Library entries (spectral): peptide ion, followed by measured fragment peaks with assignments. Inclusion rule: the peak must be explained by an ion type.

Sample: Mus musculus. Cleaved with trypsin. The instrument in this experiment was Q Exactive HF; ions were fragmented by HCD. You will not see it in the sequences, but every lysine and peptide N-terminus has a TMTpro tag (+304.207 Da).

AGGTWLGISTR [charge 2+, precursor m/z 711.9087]
158.093 297 y(1)-NH3+
159.092 128 W immonium
175.119 595 y(1)+
305.215 999 tag ion
346.173 107 y(3)-NH3+
348.257 363 a(1)+
433.274 225 b(2)+
476.285 99 y(4)+
591.346 329 b(4)+
749.431 94 a(5)+
777.425 343 b(5)+
832.469 239 y(7)+
890.507 96 b(6)+
947.531 341 b(7)+
1047.562 360 y(10)+
Confidence in the match: secure, 99%

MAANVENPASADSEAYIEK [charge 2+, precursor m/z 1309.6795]
305.216 132 tag ion
408.261 196 a(1)+
436.257 634 b(1)+
451.322 520 y(1)+
507.295 620 b(2)+
578.332 650 b(3)+
580.366 571 y(2)+
664.381 194 a(4)+
692.377 999 b(4)+
693.451 395 y(3)+
763.449 244 a(5)+
791.444 535 b(5)+
856.516 475 y(4)+
920.486 597 b(6)+
927.554 205 y(5)+
1034.535 937 b(7)+
1143.627 132 y(7)+
1584.810 149 y(12)+
Confidence in the match: secure, 99%

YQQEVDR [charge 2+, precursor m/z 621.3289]
101.072 83 Q immonium
112.088 145 R-NH3 immonium
136.076 90 Y immonium
158.093 122 y(1)-NH3+
175.120 999 y(1)+
273.121 108 y(2)-NH3+
305.216 78 tag ion
372.189 26 y(3)-NH3+
386.168 24 internal-QQE
389.216 216 y(3)+
440.286 52 a(1)+
468.280 202 b(1)+
596.340 186 b(2)+
629.292 25 y(5)-NH3+
646.319 62 y(5)+
724.399 89 b(3)+
757.352 51 y(6)-NH3+
774.378 85 y(6)+
853.442 142 b(4)+
1067.546 29 b(6)+
Confidence in the match: secure, 99%

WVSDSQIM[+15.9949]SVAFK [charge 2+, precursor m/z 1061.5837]
305.215 666 tag ion
451.321 901 y(1)+
463.299 684 a(1)+
491.295 896 b(1)+
562.369 373 a(2)+
590.363 746 b(2)+
598.390 722 y(2)+
669.428 999 y(3)+
677.394 101 b(3)+
792.424 907 b(4)+
855.528 316 y(5)+
879.460 136 b(5)+
938.564 482 y(6)-CH4SO+
989.504 148 b(6)-H2O+
1007.515 764 b(6)+
1029.582 484 prec-CH4SO++
1092.605 483 a(7)+
1120.598 513 b(7)+
1203.635 345 b(8)-CH4SO+
1266.741 197 y(9)-CH4SO+
1460.772 170 b(11)-CH4SO+
1468.800 119 y(11)-CH4SO+
Confidence in the match: secure, 99%